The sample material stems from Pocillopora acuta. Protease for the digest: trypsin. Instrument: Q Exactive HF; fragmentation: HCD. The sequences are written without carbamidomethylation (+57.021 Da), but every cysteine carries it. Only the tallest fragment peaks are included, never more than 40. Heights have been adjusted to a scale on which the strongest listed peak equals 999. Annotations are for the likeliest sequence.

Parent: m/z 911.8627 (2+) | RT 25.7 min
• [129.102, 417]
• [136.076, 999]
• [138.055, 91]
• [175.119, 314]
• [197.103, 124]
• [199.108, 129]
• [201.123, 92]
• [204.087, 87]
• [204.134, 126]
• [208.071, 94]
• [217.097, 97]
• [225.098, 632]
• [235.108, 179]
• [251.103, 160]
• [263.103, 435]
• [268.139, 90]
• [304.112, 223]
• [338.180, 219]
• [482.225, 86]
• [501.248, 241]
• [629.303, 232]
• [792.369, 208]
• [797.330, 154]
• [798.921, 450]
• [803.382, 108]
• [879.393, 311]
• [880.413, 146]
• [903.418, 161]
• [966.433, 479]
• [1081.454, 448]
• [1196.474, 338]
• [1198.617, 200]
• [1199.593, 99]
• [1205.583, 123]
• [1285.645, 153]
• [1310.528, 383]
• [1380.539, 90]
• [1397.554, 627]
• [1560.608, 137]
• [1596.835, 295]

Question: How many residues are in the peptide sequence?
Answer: Residue count: 14.

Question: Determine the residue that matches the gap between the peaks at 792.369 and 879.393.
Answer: Delta = 87.024; match: serine (S) (residue mass 87.032).

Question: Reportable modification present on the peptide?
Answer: No modification to report.

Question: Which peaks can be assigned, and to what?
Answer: 175.119 (y1 +R); 338.180 (y2 +Y); 501.248 (y3 +Y); 629.303 (y4 +Q); 792.369 (y5 +Y); 879.393 (y6 +S); 966.433 (y7 +S); 1081.454 (y8 +D); 1196.474 (y9 +D); 1310.528 (y10 +N); 1397.554 (y11 +S); 1560.608 (y12 +Y); 263.103 (b2 +FD); 1380.539 (y11-NH3); 235.108 (a2); 251.103 (internal-YS); 136.076 (immonium Y)

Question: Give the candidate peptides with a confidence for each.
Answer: FDYSNDDSSYQYYR
Estimated confidence: firm
Could also be: none in contention

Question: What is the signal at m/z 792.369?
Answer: The peak at m/z 792.369 is the ion y5, which here means the last 5 residues (YQYYR), charge 1+.

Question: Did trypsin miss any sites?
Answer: No, none.